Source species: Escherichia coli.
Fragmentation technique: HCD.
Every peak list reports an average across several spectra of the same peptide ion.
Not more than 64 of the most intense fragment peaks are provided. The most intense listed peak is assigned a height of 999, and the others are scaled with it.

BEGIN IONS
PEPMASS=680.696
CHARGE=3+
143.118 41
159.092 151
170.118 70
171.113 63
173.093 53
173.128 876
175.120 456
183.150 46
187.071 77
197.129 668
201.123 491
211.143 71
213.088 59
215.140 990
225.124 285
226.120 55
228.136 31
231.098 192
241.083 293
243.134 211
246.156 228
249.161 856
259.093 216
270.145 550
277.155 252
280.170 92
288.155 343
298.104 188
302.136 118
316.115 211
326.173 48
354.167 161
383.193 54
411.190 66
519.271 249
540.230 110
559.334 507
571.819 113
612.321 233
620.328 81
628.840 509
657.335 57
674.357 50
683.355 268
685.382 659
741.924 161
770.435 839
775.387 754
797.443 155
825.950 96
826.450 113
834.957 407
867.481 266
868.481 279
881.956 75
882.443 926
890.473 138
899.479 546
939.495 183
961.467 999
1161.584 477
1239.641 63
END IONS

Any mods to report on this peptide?
Modifications to report: none.

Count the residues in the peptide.
Its length is 17 residues.

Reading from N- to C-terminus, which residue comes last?
Arginine (R)

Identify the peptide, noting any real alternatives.
EIEEGLINNQILDVRER
Conf.: confident, 99%

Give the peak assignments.
175.12	y1
559.33	y4
280.17	y4 2+
674.36	y5
571.82	y9 2+
628.84	y10 2+
685.38	y11 2+
741.92	y12 2+
770.44	y13 2+
834.96	y14 2+
899.48	y15 2+
243.13	b2
657.34	y5-NH3
1239.64	y10-NH3
620.33	y10-NH3 2+
825.95	y14-H2O 2+
826.45	y14-NH3 2+
890.47	y15-H2O 2+
225.12	b2-H2O
354.17	b3-H2O
540.23	b5-H2O
215.14	a2
298.10	internal EEG-H2O
316.12	internal EEG